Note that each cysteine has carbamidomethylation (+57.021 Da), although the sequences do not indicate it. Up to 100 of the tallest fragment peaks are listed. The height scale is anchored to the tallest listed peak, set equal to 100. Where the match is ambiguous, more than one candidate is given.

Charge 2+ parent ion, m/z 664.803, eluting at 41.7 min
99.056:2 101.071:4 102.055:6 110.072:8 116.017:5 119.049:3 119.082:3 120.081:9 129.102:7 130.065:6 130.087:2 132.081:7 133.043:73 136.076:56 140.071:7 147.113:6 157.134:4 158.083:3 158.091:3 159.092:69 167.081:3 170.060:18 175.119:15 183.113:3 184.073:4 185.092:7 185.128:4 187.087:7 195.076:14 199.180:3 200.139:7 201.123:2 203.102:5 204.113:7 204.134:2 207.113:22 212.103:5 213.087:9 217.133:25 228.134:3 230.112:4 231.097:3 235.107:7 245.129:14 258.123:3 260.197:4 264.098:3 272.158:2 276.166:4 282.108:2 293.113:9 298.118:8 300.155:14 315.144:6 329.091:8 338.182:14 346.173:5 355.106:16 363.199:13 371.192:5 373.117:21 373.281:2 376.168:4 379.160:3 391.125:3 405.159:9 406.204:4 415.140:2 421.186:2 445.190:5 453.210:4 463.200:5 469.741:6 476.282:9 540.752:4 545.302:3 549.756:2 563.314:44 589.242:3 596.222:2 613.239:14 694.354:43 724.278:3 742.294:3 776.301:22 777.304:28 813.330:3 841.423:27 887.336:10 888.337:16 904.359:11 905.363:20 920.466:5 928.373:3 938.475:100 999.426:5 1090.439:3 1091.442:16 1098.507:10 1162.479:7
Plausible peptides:
  ETCPFMSISTR [99%]
Intensity explained: 41%; From protein: Testis expressed 101 (TEX101, A0AC11DZ41); Protein positions: 244-254; Observed mass: 1327.591 Da
Identified fragments: a(1) = 102.055 | imm(F) = 120.081 | imm(C(cam)) = 133.043 | y(1)-NH3 = 158.091 | y(1) = 175.119 | a(2) = 203.102 | b(2)-H2O = 213.087 | b(2) = 231.097 | y(2) = 276.166 | y(3)-NH3 = 346.173 | y(3) = 363.199 | b(3)-H2O = 373.117 | int. PFM = 376.168 | b(3) = 391.125 | int. CPF = 405.159 | int. PFMS = 463.200 | y(8)²⁺ = 469.741 | y(4) = 476.282 | y(9)-H2O²⁺ = 540.752 | y(5)-H2O = 545.302 | y(9)²⁺ = 549.756 | y(5) = 563.314 | y(6) = 694.354 | y(7) = 841.423 | y(8)-H2O = 920.466 | y(8) = 938.475 | y(9) = 1098.507

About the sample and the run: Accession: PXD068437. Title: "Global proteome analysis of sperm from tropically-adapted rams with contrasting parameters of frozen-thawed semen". The sample material stems from Ovis aries. Sample conditions: strain: hair sheep. Proteins were digested with trypsin. Data were collected on Q Exactive Plus.